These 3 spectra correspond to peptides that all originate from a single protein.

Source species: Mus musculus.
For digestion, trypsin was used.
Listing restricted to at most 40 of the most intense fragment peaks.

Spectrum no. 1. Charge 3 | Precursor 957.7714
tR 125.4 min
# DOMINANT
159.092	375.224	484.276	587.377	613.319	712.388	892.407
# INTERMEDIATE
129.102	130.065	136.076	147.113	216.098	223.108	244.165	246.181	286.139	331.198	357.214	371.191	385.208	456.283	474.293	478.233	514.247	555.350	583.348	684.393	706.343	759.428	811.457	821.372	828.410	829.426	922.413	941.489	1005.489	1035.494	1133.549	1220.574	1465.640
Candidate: SYDDLKAELGNSGDWSQIADEVM[+15.9949]SPK [almost certain, 99%]
Assignments: 892.407: y8, 159.092: W immonium, 357.214: int(DLK), 1005.489: y9, 828.410: y8-CH4SO, 821.372: y7, 223.108: a2, 129.102: y1-H2O, 371.191: int(AELG), 331.198: y3, 1465.640: b14, 1220.574: y11, 244.165: y2, 922.413: b8, 941.489: y9-CH4SO, 136.076: Y immonium, 478.233: y4, 1035.494: b9, 147.113: y1, 706.343: y6, 1133.549: y10

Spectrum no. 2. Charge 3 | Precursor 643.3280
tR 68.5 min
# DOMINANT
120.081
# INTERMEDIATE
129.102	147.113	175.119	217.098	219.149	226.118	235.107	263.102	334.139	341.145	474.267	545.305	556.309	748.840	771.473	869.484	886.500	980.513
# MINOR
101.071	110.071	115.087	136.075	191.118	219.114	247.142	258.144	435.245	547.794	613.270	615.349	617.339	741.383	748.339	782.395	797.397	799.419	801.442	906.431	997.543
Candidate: FDALTM[+15.9949]HVQPQVAAQQK [almost certain, 99%]
Assignments: 120.081: F immonium, 263.102: b2, 869.484: y8, 235.107: a2, 334.139: b3, 226.118: int(QP), 129.102: y1-H2O, 545.305: y5, 147.113: y1, 980.513: y9-NH3, 474.267: y4, 435.245: y8²⁺, 110.071: H immonium, 997.543: y9, 258.144: y2-NH3, 617.339: y11²⁺, 741.383: y13²⁺, 101.071: Q immonium

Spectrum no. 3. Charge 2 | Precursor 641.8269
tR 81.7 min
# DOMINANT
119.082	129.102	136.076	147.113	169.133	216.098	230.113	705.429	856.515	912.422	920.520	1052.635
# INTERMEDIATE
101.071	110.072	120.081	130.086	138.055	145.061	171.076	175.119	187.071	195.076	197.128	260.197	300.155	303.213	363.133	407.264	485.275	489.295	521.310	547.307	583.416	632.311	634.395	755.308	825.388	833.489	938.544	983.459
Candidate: SGAM[+15.9949]SQALNFIK [almost certain, 99%]
Assignments: 920.520: y8, 216.098: b3, 129.102: y1-H2O, 147.113: y1, 705.429: y6, 120.081: F immonium, 145.061: b2, 260.197: y2, 363.133: b4, 130.086: y1-NH3, 521.310: y4, 634.395: y5, 833.489: y7, 407.264: y3, 101.071: Q immonium

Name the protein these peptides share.
Villin-1 (Vil1, Q62468).

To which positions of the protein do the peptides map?
SGAMSQALNFIK (309-320), FDALTMHVQPQVAAQQK (375-391), SYDDLKAELGNSGDWSQIADEVMSPK (724-749).

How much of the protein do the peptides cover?
55 of 827 residues; coverage 7%.